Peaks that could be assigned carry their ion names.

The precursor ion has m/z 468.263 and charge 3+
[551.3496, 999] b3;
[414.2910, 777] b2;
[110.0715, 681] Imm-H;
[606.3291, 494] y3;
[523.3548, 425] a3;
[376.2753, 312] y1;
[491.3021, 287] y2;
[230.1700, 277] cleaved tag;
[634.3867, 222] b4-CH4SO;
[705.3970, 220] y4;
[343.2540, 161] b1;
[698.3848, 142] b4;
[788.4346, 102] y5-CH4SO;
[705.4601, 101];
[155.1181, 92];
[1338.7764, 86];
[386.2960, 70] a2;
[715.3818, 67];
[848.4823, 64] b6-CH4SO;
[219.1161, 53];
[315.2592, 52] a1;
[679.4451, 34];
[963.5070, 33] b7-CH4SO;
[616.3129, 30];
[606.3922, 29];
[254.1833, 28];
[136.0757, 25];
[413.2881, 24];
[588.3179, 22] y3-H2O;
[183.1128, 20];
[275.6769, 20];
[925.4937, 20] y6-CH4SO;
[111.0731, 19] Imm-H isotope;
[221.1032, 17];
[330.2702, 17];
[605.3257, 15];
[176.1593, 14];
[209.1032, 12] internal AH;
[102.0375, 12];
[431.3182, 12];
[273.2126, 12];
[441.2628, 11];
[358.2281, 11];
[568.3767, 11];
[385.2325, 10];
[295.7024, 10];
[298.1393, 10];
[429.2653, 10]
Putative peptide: (tmt)-LAHM(ox)VDDK(tmt) (99%)
Mods: a TMT 6/10/11-plex tag on the N-terminus, oxidation on M4 and a TMT 6/10/11-plex tag on K8
Calculated mass: 1401.7692 Da
Backbone bonds with an ion: 7 of 7
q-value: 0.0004
Protein: DNA-directed RNA polymerase subunit beta (rpoB, Q932F8)
Protein positions: 1040-1047
Residues the ladder does not order: none

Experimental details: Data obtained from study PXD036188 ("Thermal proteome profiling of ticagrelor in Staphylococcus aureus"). Organism: Staphylococcus aureus. Sample conditions: tmt mix: ticagrelor doses and temperatures (2D thermal proteome profiling). Proteins were proteolysed with trypsin. Data were collected on Q Exactive.